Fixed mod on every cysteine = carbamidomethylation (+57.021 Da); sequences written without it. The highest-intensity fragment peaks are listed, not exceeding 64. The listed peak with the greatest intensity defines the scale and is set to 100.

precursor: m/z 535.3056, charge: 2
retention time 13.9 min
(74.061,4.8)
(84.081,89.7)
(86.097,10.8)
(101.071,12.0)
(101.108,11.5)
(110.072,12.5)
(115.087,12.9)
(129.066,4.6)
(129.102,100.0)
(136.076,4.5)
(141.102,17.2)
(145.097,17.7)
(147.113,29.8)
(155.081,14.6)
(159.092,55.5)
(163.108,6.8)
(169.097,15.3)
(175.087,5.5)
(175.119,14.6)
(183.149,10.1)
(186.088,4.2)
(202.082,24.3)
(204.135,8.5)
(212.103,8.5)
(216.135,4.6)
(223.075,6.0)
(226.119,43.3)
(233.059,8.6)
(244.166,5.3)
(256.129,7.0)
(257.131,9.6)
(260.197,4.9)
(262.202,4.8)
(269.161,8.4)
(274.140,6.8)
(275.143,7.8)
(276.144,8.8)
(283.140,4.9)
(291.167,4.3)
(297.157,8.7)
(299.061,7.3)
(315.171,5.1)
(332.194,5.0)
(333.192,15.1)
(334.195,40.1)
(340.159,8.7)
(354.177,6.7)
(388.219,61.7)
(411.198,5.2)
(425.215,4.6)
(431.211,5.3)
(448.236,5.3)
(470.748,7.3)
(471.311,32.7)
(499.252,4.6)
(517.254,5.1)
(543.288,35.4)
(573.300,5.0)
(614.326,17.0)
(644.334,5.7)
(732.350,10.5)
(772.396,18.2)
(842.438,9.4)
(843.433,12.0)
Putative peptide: KVEVAPNQGK
Estimated confidence: strong
Runners-up: none found
Modified residues: none
Elemental formula: C46H80N14O15
Share of listed intensity explained: 33%
Bond coverage: 6 of 9
Neutral mass: 1068.597 Da
Residues whose order the peaks leave open: K1-V2, E3-V4, P6-N7
Fragment matches:
(74.061,4.8) [?]
(84.081,89.7) [imm K-NH3]
(86.097,10.8) [?]
(101.071,12.0) [imm Q]
(101.108,11.5) [a_1]
(110.072,12.5) [?]
(115.087,12.9) [?]
(129.066,4.6) [?]
(129.102,100.0) [y_1-H2O]
(136.076,4.5) [?]
(141.102,17.2) [?]
(145.097,17.7) [?]
(147.113,29.8) [y_1]
(155.081,14.6) [?]
(159.092,55.5) [?]
(163.108,6.8) [?]
(169.097,15.3) [?]
(175.087,5.5) [?]
(175.119,14.6) [?]
(183.149,10.1) [?]
(186.088,4.2) [?]
(202.082,24.3) [?]
(204.135,8.5) [y_2]
(212.103,8.5) [?]
(216.135,4.6) [?]
(223.075,6.0) [?]
(226.119,43.3) [?]
(233.059,8.6) [?]
(244.166,5.3) [?]
(256.129,7.0) [?]
(257.131,9.6) [?]
(260.197,4.9) [?]
(262.202,4.8) [?]
(269.161,8.4) [?]
(274.140,6.8) [?]
(275.143,7.8) [?]
(276.144,8.8) [?]
(283.140,4.9) [?]
(291.167,4.3) [?]
(297.157,8.7) [?]
(299.061,7.3) [?]
(315.171,5.1) [?]
(332.194,5.0) [y_3]
(333.192,15.1) [?]
(334.195,40.1) [?]
(340.159,8.7) [?]
(354.177,6.7) [?]
(388.219,61.7) [?]
(411.198,5.2) [?]
(425.215,4.6) [?]
(431.211,5.3) [?]
(448.236,5.3) [?]
(470.748,7.3) [?]
(471.311,32.7) [?]
(499.252,4.6) [?]
(517.254,5.1) [?]
(543.288,35.4) [y_5]
(573.300,5.0) [?]
(614.326,17.0) [y_6]
(644.334,5.7) [?]
(732.350,10.5) [?]
(772.396,18.2) [?]
(842.438,9.4) [y_8]
(843.433,12.0) [?]

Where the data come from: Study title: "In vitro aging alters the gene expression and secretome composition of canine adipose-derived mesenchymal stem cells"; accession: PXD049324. The sample analysed here came from Canis lupus familiaris. Conditions of this sample: strain: adipose-derived mesenchymal stem cells; material: secretome (conditioned culture medium); health: healthy donor; medium: serum-free DMEM low glucose, 48 h; extract: TCA/deoxycholate protein precipitation, trypsin digest. Digest: trypsin. Mass spectrometer used: Q Exactive Plus.